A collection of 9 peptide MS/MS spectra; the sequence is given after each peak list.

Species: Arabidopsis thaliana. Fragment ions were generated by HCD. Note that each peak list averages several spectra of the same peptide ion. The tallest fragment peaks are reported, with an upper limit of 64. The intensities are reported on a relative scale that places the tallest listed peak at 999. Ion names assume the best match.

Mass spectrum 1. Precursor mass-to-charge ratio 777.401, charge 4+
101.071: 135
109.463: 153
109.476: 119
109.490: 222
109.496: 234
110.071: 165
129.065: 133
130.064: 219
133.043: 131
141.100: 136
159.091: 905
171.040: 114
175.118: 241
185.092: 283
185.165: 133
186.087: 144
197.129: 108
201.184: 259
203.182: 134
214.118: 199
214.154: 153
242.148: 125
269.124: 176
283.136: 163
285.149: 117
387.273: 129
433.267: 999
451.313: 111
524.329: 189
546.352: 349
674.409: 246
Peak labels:
m/z 433.267: b1
m/z 159.091: W immonium
m/z 546.352: b2
m/z 674.409: b3
m/z 175.118: y1
m/z 214.118: int VN
m/z 524.329: y4
m/z 110.071: H immonium
m/z 283.136: int PAN
m/z 214.154: int IQ-CO
m/z 186.087: int NA
m/z 101.071: Q immonium
m/z 133.043: C(cam) immonium
m/z 387.273: y3
m/z 242.148: int IQ
m/z 285.149: int VNA
Candidates, best first:
1. [iTRAQ8plex]-QIQEC[Carbamidomethyl]NWQIVNATTPANYFHVLR (prob. 90%)
Calculated monoisotopic mass: 3105.5761 Da

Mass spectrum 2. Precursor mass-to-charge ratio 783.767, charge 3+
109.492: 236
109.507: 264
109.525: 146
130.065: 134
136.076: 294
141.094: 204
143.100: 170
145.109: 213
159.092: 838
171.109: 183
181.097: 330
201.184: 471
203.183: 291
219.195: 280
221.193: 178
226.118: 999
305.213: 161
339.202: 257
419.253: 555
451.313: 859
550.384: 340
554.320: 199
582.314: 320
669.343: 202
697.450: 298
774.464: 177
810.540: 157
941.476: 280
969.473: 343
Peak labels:
m/z 226.118: int PQ
m/z 451.313: y1
m/z 159.092: W immonium
m/z 419.253: b1
m/z 969.473: b5
m/z 550.384: y2
m/z 582.314: b2
m/z 697.450: y3
m/z 136.076: Y immonium
m/z 941.476: a5
m/z 339.202: int PQI
m/z 669.343: b3
m/z 554.320: a2
m/z 305.213: intact tag
m/z 810.540: y4
Candidates, best first:
1. [iTRAQ8plex]-NYSNWPTFPQIFVK[iTRAQ8plex] (prob. 99%)
Calculated monoisotopic mass: 2348.2779 Da
Taxon: Arabidopsis thaliana

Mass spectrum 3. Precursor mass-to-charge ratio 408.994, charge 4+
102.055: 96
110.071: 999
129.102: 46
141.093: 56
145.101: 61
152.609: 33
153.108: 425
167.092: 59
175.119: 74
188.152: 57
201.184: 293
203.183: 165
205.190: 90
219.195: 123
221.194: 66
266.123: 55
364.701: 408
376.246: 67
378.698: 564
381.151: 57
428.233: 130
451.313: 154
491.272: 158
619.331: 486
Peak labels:
m/z 110.071: H immonium
m/z 378.698: b5^2
m/z 619.331: b4
m/z 491.272: b2
m/z 451.313: y1
m/z 428.233: b6^2
m/z 102.055: E immonium
m/z 376.246: b1
m/z 381.151: int DAGH
m/z 266.123: int AGH
Candidates, best first:
1. [iTRAQ8plex]-ADAGHVVVEK[iTRAQ8plex] (prob. 99%)
Calculated monoisotopic mass: 1631.9456 Da
Taxon: Arabidopsis thaliana

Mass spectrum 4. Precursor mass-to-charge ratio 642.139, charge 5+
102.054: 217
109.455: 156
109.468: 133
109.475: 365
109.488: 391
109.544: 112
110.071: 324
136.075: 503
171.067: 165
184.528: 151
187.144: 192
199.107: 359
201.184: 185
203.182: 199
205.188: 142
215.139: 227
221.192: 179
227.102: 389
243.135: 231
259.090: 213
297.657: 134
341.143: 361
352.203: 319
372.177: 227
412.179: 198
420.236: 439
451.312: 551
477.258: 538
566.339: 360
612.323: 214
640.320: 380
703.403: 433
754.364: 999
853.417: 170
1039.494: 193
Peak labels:
m/z 754.364: b4
m/z 451.312: y1
m/z 477.258: b2
m/z 136.075: Y immonium
m/z 420.236: b1
m/z 703.403: y3
m/z 227.102: int PE
m/z 640.320: b3
m/z 341.143: int PEN
m/z 566.339: y2
m/z 199.107: int PE-CO
m/z 110.071: H immonium
m/z 352.203: y3^2
m/z 243.135: int IE
m/z 372.177: int IEE
m/z 215.139: int TL
m/z 102.054: E immonium
m/z 612.323: a3
m/z 259.090: int EE
m/z 412.179: int PENA
m/z 1039.494: b7
m/z 187.144: int TL-CO
Candidates, best first:
1. [iTRAQ8plex]-DGYNVEGLPENAETLIEEIIHDK[iTRAQ8plex] (prob. 90%)
Calculated monoisotopic mass: 3205.6604 Da
Taxon: Arabidopsis thaliana

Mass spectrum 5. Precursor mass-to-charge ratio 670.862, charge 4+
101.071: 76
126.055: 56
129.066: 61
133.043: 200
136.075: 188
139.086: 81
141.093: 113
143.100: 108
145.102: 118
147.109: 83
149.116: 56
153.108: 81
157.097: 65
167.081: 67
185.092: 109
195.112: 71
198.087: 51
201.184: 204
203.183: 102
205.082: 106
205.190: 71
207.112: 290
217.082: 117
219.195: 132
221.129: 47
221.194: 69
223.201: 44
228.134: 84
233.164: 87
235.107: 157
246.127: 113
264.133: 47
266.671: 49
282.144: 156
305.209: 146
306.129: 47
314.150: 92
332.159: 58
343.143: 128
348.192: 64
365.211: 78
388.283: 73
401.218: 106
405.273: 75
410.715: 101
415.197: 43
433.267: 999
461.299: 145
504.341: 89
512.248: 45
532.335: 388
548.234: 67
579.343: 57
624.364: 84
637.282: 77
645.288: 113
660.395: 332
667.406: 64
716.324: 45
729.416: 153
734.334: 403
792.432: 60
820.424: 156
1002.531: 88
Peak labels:
m/z 433.267: b1
m/z 734.334: y7
m/z 532.335: b2
m/z 660.395: b3
m/z 133.043: C(cam) immonium
m/z 136.075: Y immonium
m/z 820.424: b4
m/z 282.144: int PPS
m/z 305.209: intact tag
m/z 645.288: int PPSFTD
m/z 205.082: y2
m/z 314.150: int PSF-H2O
m/z 504.341: a2
m/z 1002.531: b6-H2O
m/z 637.282: y6
m/z 101.071: Q immonium
m/z 405.273: a1
m/z 548.234: int PSFTD
m/z 667.406: int AYK[iTRAQ8plex]
m/z 348.192: int ISF
m/z 792.432: a4
m/z 332.159: int PSF
m/z 306.129: y3
m/z 264.133: int PPS-H2O
m/z 716.324: y7-H2O
Candidates, best first:
1. [iTRAQ8plex]-QVQC[Carbamidomethyl]ISFIAYK[iTRAQ8plex]PPSFTDA (prob. 90%)
Calculated monoisotopic mass: 2679.4192 Da
Taxon: Arabidopsis thaliana

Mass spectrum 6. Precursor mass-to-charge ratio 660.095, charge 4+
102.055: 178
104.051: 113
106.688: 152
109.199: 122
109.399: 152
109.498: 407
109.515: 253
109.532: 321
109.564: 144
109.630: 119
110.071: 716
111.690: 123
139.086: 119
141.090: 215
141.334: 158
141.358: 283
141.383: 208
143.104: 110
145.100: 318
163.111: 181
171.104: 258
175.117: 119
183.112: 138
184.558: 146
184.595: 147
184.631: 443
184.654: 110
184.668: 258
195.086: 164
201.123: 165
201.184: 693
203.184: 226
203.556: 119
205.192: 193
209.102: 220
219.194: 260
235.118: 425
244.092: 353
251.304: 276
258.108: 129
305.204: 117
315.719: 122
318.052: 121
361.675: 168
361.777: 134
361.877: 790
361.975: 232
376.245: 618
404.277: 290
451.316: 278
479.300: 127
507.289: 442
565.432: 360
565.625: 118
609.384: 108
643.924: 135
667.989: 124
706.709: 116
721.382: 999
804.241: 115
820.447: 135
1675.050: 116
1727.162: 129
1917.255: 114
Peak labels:
m/z 721.382: b4
m/z 110.071: H immonium
m/z 376.245: b1
m/z 507.289: b2
m/z 244.092: int GAD
m/z 451.316: y1
m/z 102.055: E immonium
m/z 820.447: b5
m/z 258.108: int ADA
m/z 104.051: M immonium
m/z 609.384: y3
Candidates, best first:
1. [iTRAQ8plex]-AMVDVAAEVGADAVAHGC[Carbamidomethyl]TGK[iTRAQ8plex] (prob. 90%)
Calculated monoisotopic mass: 2636.3512 Da
Taxon: Arabidopsis thaliana

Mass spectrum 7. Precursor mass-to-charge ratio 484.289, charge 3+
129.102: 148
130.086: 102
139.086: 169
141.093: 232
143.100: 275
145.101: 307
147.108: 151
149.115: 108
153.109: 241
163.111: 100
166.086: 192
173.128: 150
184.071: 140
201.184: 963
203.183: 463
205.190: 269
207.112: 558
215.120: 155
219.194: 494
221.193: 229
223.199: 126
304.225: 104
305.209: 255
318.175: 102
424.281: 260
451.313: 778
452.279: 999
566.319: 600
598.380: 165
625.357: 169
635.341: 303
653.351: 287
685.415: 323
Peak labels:
m/z 452.279: b1
m/z 451.313: y1
m/z 566.319: b2
m/z 685.415: y3
m/z 635.341: b3-H2O
m/z 653.351: b3
m/z 424.281: a1
m/z 305.209: intact tag
m/z 625.357: a3
m/z 598.380: y2
Candidates, best first:
1. [iTRAQ8plex]-FNSISFK[iTRAQ8plex] (prob. 99%)
Calculated monoisotopic mass: 1449.8441 Da
Taxon: Arabidopsis thaliana

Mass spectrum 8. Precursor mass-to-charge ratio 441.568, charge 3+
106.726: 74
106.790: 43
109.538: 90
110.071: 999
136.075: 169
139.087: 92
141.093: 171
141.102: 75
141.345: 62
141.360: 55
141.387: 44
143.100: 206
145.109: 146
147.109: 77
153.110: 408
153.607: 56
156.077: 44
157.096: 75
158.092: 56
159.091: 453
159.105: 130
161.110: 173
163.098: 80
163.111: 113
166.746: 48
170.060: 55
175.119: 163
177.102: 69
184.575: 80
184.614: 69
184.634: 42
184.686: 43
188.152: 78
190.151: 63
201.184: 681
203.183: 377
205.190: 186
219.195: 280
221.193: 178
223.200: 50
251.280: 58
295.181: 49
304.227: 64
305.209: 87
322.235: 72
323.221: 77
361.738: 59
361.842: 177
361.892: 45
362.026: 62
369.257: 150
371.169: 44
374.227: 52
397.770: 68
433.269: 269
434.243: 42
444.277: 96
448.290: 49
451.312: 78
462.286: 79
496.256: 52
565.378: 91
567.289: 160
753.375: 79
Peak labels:
m/z 110.071: H immonium
m/z 159.091: W immonium
m/z 433.269: b1
m/z 136.075: Y immonium
m/z 175.119: y1
m/z 567.289: y5
m/z 305.209: intact tag
m/z 753.375: y6
m/z 158.092: y1-NH3
m/z 496.256: y4
Candidates, best first:
1. [iTRAQ8plex]-QHWATYGR (prob. 99%)
Calculated monoisotopic mass: 1321.6834 Da

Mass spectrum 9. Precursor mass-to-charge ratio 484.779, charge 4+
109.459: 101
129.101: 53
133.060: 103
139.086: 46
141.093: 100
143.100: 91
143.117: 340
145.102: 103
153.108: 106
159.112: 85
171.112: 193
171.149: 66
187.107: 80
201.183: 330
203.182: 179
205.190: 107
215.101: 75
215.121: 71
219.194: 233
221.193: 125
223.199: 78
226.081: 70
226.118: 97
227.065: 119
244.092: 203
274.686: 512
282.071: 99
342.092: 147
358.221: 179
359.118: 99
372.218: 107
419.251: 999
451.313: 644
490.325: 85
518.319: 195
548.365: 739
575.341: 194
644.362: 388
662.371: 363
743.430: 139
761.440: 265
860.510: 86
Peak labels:
m/z 419.251: b1
m/z 548.365: y2
m/z 451.313: y1
m/z 274.686: y2^2
m/z 644.362: b4-H2O
m/z 662.371: b4
m/z 143.117: int VA-CO
m/z 761.440: b5
m/z 244.092: int DQ
m/z 518.319: b2
m/z 575.341: b3
m/z 171.112: int VA
m/z 743.430: b5-H2O
m/z 359.118: int DQD
m/z 860.510: b6
m/z 490.325: a2
m/z 159.112: int SV-CO
m/z 187.107: int SV
m/z 215.101: int VD
Candidates, best first:
1. [iTRAQ8plex]-NVGSVVAVDQDPK[iTRAQ8plex] (prob. 99%)
Calculated monoisotopic mass: 1935.0887 Da